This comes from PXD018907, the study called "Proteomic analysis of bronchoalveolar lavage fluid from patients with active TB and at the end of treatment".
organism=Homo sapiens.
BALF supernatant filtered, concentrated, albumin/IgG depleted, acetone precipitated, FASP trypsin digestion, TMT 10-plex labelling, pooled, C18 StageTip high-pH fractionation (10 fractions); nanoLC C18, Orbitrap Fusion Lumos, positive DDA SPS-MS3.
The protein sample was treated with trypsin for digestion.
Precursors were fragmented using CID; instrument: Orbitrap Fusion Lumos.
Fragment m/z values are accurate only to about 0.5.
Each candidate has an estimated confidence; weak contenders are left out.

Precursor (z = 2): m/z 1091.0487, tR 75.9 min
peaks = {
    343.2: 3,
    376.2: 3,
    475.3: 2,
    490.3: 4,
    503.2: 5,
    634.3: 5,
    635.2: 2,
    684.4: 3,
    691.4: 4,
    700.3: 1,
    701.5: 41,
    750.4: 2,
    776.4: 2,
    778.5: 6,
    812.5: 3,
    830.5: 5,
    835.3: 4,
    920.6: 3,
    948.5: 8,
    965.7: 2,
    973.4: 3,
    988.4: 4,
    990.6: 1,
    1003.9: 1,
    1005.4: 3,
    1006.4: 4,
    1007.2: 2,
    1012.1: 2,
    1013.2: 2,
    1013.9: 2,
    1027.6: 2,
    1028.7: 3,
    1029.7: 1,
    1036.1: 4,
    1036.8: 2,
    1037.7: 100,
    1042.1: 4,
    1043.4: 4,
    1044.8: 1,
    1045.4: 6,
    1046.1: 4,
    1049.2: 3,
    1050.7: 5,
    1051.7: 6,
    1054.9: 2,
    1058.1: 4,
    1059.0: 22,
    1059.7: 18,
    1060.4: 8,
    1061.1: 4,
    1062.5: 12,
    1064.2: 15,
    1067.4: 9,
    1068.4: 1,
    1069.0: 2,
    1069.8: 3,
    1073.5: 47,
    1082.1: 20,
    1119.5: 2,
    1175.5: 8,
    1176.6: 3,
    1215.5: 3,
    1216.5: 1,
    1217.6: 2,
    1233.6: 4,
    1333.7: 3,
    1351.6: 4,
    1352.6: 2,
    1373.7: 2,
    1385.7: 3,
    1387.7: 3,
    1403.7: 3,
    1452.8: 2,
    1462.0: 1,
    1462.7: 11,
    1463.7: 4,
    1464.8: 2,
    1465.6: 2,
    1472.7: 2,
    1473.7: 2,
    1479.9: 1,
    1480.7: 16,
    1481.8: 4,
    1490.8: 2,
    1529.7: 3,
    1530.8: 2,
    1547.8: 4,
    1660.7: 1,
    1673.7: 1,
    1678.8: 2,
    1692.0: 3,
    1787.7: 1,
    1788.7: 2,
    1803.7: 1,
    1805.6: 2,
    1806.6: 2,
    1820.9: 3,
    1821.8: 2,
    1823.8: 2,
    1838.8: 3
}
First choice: no peptide assigned